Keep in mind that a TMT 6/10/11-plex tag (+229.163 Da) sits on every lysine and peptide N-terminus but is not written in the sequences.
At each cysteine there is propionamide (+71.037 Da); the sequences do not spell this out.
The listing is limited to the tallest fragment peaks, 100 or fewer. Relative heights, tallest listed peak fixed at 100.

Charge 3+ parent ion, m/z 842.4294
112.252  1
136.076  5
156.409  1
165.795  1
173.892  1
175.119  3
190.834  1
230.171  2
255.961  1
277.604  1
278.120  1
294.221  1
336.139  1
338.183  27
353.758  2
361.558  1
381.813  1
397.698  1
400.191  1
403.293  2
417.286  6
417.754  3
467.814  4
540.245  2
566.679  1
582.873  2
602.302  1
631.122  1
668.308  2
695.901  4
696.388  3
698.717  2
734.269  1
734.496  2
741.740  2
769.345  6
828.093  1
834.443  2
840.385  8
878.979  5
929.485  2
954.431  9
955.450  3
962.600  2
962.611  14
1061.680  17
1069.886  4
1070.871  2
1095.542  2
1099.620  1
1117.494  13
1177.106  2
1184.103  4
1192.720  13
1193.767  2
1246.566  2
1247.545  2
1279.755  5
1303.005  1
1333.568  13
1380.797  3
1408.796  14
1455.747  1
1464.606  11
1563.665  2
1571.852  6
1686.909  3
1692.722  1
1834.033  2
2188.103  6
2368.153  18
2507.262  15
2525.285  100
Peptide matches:
  KFVEVMSEYNATQSDYR, very high
Modifications: only the fixed ones | Elemental formula: C106[13C]8H175N25[15N]2O35S | Monoisotopic mass: 2524.2674 Da | Precursor error: -0.4 ppm | Intensity explained: 74% | Backbone bonds with an ion: 15 of 16 | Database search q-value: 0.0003 | Protein match: Syntaxin-1A (Stx1a, O35526) | Location: 126-142 | Neutral mass: 2524.266 Da | Order taken from the database: S14-D15
Interpreted peaks: 136.076 [imm. Y] | 175.119 [y1] | 230.171 [intact tag] | 294.221 [b1++] | 338.183 [y2] | 417.286 [b3++] | 540.245 [y4] | 668.308 [y5] | 695.901 [b8-H2O++] | 696.388 [b8-NH3++] | 734.496 [b2] | 769.345 [y6] | 834.443 [b10-H2O++] | 840.385 [y7] | 878.979 [b11++] | 929.485 [b12++] | 954.431 [y8] | 962.611 [b4] | 1061.680 [b5] | 1117.494 [y9] | 1192.720 [b6] | 1279.755 [b7] | 1333.568 [y11] | 1380.797 [a8] | 1408.796 [b8] | 1464.606 [y12] | 1563.665 [y13] | 1571.852 [b9] | 1692.722 [y14] | 2188.103 [b15] | 2525.285 [p]

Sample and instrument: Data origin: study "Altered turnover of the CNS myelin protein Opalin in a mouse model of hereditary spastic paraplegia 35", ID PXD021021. Origin (species): Mus musculus. Conditions of this sample: material: brain myelin; mixed conditions: wild type and FA2H knockout at 6, 13 and 17 months. Proteins were digested with trypsin. For these measurements the instrument was LTQ Orbitrap Velos. Fragment m/z values are singly charged equivalents where a charge could be assigned, and as recorded otherwise.